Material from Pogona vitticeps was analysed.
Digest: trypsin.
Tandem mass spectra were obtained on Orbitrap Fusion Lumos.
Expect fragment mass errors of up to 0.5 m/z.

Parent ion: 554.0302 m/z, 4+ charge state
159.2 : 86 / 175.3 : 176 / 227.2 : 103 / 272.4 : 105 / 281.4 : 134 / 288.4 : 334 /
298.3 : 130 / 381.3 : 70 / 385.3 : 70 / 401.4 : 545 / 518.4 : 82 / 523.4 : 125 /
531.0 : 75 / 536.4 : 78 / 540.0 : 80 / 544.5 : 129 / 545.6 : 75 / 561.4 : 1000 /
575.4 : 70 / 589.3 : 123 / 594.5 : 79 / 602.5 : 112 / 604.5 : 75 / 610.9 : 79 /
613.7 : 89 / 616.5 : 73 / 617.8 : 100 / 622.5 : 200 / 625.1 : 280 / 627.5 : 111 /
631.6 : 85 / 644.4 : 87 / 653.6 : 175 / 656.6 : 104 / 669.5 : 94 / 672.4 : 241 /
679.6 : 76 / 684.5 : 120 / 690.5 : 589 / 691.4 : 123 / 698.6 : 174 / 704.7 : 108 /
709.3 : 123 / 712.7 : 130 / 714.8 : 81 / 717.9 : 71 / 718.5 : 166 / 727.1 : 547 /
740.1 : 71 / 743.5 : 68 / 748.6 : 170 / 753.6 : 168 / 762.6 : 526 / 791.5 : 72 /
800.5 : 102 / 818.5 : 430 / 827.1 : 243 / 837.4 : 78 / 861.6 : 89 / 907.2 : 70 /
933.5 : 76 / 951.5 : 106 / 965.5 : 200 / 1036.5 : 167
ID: AAWGHVSKNPEAFGAEC(+57.02)LIR
Confidence: 0.99
Other possibilities: nothing close
Mods: carbamidomethylation on C17; Elemental formula: C98H149N29O28S; Error: +3.1 ppm; Bond coverage: 12 of 19; Protein match: Hemoglobin subunit alpha-1-like (LOC110089136, A0ABM5F137); Protein positions: 13-32; Species: Pogona vitticeps
Fragment assignments:
* 561.4 = y4
* 690.5 = y5
* 727.1 = b14²⁺
* 401.4 = y3
* 762.6 = b15²⁺
* 818.5 = y7
* 288.4 = y2
* 625.1 = b12²⁺
* 827.1 = b16²⁺
* 672.4 = y5-H2O
* 622.5 = b6
* 965.5 = y8
* 175.3 = y1
* 698.6 = b13²⁺
* 281.4 = y4²⁺
* 523.4 = b5
* 589.3 = b11²⁺
* 951.5 = b9
* 159.2 = immonium W
* 594.5 = a6
* 933.5 = b9-H2O
* 907.2 = b17²⁺
* 381.3 = y6²⁺
* 743.5 = y6-H2O